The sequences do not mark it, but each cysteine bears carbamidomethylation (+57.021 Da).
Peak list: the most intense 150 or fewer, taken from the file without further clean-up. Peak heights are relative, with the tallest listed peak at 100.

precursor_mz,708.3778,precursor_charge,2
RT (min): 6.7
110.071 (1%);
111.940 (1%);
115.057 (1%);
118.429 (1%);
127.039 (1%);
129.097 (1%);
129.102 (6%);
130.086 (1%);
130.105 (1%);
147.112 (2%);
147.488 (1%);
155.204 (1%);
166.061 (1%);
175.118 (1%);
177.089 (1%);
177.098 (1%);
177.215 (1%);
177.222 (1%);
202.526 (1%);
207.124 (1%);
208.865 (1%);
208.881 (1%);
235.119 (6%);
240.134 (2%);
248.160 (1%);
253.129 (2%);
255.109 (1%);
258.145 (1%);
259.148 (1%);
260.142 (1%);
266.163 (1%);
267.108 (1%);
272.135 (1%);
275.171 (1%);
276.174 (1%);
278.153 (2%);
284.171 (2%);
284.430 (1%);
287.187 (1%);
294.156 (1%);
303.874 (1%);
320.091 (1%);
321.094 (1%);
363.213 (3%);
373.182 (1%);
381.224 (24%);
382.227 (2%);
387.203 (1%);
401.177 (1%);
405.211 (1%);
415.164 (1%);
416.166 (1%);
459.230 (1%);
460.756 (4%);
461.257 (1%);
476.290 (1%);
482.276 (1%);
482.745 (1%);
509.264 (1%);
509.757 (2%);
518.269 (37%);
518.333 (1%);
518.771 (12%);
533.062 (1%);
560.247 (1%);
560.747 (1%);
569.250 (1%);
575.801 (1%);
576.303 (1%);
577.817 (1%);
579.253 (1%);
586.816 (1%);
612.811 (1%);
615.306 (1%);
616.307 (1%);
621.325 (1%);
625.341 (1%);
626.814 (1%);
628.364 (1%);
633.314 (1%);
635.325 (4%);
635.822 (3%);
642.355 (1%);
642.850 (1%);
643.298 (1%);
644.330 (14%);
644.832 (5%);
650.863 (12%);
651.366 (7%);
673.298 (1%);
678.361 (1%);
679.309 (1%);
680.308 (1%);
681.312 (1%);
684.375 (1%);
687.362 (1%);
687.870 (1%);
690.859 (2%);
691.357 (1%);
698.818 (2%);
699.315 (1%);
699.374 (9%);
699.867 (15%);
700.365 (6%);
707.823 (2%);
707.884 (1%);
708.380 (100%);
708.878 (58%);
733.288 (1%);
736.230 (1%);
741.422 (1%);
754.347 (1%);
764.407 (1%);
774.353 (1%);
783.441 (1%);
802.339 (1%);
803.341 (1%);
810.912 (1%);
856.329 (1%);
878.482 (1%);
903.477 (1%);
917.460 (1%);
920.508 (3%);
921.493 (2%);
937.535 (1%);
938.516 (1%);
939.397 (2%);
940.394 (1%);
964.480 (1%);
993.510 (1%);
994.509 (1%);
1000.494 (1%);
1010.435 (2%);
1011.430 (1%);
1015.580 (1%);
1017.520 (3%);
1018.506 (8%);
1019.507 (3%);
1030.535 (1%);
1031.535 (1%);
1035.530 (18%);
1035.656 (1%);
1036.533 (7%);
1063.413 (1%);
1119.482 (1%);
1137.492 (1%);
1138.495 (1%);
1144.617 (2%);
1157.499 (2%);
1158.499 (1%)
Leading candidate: DREILRHDPHK
P(correct): 0.99
Backbone bonds with an ion: 8 of 10; Protein: NADH dehydrogenase [ubiquinone] flavoprotein 1, mitochondrial (NDUFV1, P49821); Location: 127-137
Peak assignments: y1 +K = 147.11; y2 +H = 284.17; y3 +P = 381.22; y5 +HD = 633.31; y8 +ILR = 1015.58; y9 +E = 1144.62; y10(2+) +R = 650.86; b2 +DR = 272.14; b3 +E = 401.18; b6 +ILR = 783.44; b7 +H = 920.51; b7(2+) = 460.76; b8 +D = 1035.53; b8(2+) = 518.27; b10(2+) +PH = 635.33; y1-H2O = 129.10; y1-NH3 = 130.09; y2-H2O = 266.16; y3-H2O = 363.21; y10-NH3(2+) = 642.36; b2-NH3 = 255.11; b7-NH3 = 903.48; b8-H2O = 1017.52; b8-NH3 = 1018.51; b8-H2O(2+) = 509.26; b8-NH3(2+) = 509.76; b10-NH3(2+) = 626.81; a3 = 373.18; p-H2O(2+) = 699.37; p-NH3(2+) = 699.87; p(2+) = 708.38; internal PH-CO = 207.12; internal PH = 235.12; H immonium = 110.07; y1-H2O+i = 130.11; y3+i = 382.23; b7(2+)+i = 461.26; b8(2+)+i = 518.77; b10(2+)+i = 635.82; y10(2+)+i = 651.37; p-NH3(2+)+i = 700.37; p(2+)+i = 708.88; b8-NH3+i = 1019.51; b8+i = 1036.53

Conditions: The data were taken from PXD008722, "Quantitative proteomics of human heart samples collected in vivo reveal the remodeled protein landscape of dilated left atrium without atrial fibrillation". The origin of the sample is Homo sapiens. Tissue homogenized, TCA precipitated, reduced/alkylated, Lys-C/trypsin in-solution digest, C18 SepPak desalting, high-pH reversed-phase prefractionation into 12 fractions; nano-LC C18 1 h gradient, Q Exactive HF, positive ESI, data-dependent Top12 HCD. Recorded for this sample: material: right atrium biopsy; clinical group: mitral valve regurgitation; fraction: 6. The protease here was trypsin. Fragment ions were generated by HCD.